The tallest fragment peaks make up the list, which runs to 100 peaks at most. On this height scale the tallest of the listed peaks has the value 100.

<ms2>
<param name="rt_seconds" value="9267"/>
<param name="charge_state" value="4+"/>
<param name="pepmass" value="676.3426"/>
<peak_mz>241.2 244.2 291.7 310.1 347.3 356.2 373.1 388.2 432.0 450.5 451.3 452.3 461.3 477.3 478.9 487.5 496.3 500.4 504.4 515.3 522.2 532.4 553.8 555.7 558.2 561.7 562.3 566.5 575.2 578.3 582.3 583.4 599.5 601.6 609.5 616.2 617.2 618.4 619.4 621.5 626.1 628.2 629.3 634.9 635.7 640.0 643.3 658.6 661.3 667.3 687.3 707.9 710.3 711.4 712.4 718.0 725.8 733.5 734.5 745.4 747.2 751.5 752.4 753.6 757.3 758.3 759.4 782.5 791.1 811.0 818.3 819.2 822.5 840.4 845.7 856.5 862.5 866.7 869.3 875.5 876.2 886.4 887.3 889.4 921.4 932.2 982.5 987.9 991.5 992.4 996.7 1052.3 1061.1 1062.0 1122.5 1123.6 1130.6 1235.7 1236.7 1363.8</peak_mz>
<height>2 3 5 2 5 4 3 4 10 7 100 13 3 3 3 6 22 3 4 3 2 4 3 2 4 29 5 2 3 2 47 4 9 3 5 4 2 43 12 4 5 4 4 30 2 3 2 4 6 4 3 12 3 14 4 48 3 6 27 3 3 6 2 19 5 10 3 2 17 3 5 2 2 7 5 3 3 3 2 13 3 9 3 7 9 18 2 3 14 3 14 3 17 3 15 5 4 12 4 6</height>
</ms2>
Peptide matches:
1. [TMTpro]-NLSNEEMIQAADELEEMK[TMTpro], 0.99
Modified residues: a TMTpro tag on the N-terminus and a TMTpro tag on K18
Formula: C101[13C]14H190N24[15N]4O41S2
Mass error: -0.8 ppm
Backbone bonds with an ion: 14 of 17
Protein: Transcription elongation factor A protein-like 1 (TCEAL1, Q15170)
Location: 121-138
Taxon: Homo sapiens
Stretches of unproven order: N1-L2, S3-N4, D12-E13
Annotation:
451.3  y1
452.3  y1 iso1
496.3  b6++
504.4  a2
515.3  b2-NH3
532.4  b2
582.3  y2
583.4  y2 iso1
599.5  y7++
618.4  b8++
634.9  y8++
711.4  y3
712.4  y3 iso1
718.0  b10++
733.5  b4
734.5  y10++
753.6  b11++
791.1  y11++
840.4  y4
856.5  y12++
862.5  b5
875.5  b13++
921.4  y13++
932.2  b14++
991.5  b6
992.4  b6 iso1
996.7  b15++
1061.1  b16++
1122.5  b7
1123.6  b7 iso1
1235.7  b8
1236.7  b8 iso1
1363.8  b9

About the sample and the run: Sample origin: Homo sapiens. Sample conditions: strain: HEK293T; material: cell lysate, soluble fraction after heating; treatment: thermal gradient 42-62 °C (PISA); fraction: 3. The protease here was trypsin. Precursors were fragmented using CID; instrument: Orbitrap Eclipse. MS2 resolution: low (0.5 m/z tolerance).